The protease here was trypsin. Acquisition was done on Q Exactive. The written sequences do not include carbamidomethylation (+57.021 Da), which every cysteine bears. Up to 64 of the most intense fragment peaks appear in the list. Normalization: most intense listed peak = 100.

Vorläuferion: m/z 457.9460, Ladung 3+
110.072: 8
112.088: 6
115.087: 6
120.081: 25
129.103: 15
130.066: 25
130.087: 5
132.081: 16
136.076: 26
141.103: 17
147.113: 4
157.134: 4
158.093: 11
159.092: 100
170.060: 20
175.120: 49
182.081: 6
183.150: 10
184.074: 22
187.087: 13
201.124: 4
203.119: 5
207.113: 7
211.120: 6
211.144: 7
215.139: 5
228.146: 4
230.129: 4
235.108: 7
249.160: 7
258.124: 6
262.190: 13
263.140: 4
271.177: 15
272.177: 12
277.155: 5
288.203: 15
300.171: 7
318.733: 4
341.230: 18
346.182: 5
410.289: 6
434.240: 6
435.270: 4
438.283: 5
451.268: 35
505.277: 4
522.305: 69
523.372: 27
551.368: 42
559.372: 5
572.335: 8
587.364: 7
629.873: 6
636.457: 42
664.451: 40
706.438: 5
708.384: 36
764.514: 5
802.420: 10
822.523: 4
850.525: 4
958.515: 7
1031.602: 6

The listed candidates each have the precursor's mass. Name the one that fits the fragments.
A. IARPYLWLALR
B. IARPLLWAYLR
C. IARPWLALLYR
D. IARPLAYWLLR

Option B: IARPLLWAYLR. Looking at matched b and y ions, we get 6 for A, 12 for B, 6 for C and 8 for D.

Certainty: confident
Labelled peaks:
- Imm-R-NH3, 112.088
- Imm-Y, 136.076
- a2, 157.134
- y1-NH3, 158.093
- Imm-W, 159.092
- y1, 175.120
- int(PL-CO), 183.150
- int(AY-CO), 207.113
- int(PL), 211.144
- int(AR), 228.146
- int(WA-CO), 230.129
- int(AY), 235.108
- int(YL-CO), 249.160
- int(WA), 258.124
- y2-NH3, 271.177
- int(LW-CO), 272.177
- int(YL), 277.155
- y2, 288.203
- int(LW), 300.171
- b3, 341.230
- y5-NH3++, 346.182
- a4, 410.289
- y3-NH3, 434.240
- b4, 438.283
- y3, 451.268
- y4-NH3, 505.277
- y4, 522.305
- a5, 523.372
- b5, 551.368
- y10++, 629.873
- a6, 636.457
- b6, 664.451
- y5, 708.384
- b7, 850.525
- y8, 1031.602